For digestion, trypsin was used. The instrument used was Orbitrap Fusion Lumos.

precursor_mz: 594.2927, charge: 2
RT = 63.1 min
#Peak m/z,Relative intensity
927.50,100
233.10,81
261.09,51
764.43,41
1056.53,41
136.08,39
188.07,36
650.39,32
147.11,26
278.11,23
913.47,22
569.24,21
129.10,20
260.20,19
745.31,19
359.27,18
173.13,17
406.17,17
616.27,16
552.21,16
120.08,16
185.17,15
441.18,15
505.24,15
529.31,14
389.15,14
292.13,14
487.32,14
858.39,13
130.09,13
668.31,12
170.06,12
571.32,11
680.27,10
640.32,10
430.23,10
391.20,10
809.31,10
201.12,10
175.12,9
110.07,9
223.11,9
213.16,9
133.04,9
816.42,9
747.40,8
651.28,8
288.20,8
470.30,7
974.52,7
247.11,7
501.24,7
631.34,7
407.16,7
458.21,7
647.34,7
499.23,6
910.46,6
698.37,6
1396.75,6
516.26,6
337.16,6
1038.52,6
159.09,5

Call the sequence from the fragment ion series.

With m/z 594.2927 and charge 2+, the precursor has a neutral mass of 1186.571 Da.

Reading from the C-terminal end, the y series starts at water plus a proton (19.018):
y1 147.11: +128.09 = K
y2 260.20: +113.09 = L/I
y3 359.27: +99.07 = V
y4 487.32: +128.05 = Q
y5 650.39: +163.07 = Y
y6 764.43: +114.04 = N
y7 927.50: +163.07 = Y
y8 1056.53: +129.03 = E
MH+ minus the last y ion: 131.05 = M

With a calculated mass of 1186.569 Da, MEYNYQVLK is the matched peptide. The mass differences alone cannot distinguish L from I.

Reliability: 99%
Peak labels: [(147.11, "y1"), (260.20, "y2"), (359.27, "y3"), (487.32, "y4"), (650.39, "y5"), (764.43, "y6"), (927.50, "y7"), (1056.53, "y8"), (261.09, "b2"), (129.10, "y1-18"), (130.09, "y1-17"), (470.30, "y4-17"), (747.40, "y6-17"), (910.46, "y7-17"), (1038.52, "y8-18"), (233.10, "a2"), (185.17, "internal VL-28"), (213.16, "internal VL"), (278.11, "internal YN"), (292.13, "internal YQ"), (391.20, "internal YQV"), (406.17, "internal NYQ"), (441.18, "internal YNY"), (505.24, "internal NYQV"), (569.24, "internal YNYQ"), (136.08, "imm Y")]